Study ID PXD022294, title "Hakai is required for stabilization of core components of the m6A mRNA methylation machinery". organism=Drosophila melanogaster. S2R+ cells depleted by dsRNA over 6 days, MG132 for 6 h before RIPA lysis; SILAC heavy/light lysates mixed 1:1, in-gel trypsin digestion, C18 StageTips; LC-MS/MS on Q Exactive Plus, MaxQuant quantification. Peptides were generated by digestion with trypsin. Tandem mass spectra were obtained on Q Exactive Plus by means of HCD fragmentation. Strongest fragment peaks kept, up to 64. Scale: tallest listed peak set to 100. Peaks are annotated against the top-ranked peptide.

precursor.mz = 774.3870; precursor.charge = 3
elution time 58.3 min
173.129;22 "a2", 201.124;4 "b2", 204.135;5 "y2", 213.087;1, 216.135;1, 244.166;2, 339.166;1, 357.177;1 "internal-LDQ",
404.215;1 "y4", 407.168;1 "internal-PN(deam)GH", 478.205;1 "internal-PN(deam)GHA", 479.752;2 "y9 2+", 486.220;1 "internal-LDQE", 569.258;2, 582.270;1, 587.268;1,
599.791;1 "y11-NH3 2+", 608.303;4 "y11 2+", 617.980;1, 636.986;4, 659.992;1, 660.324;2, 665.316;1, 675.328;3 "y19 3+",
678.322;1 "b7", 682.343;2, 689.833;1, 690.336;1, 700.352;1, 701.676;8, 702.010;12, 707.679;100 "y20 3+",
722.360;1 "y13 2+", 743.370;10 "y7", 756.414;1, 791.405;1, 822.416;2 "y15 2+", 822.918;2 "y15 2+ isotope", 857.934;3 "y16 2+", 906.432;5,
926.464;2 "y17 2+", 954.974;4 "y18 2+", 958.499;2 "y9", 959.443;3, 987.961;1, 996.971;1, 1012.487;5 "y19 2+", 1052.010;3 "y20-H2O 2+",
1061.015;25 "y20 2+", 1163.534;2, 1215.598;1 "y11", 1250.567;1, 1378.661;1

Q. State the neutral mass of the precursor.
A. Computed: 2320.139 Da. Method: (m/z − 1.00728) × 3.

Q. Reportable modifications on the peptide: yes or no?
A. Yes, the following: deamidation on N4.

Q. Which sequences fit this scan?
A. {"SIPN(deam)GHASILDQESKPNQAEGK": "98%"}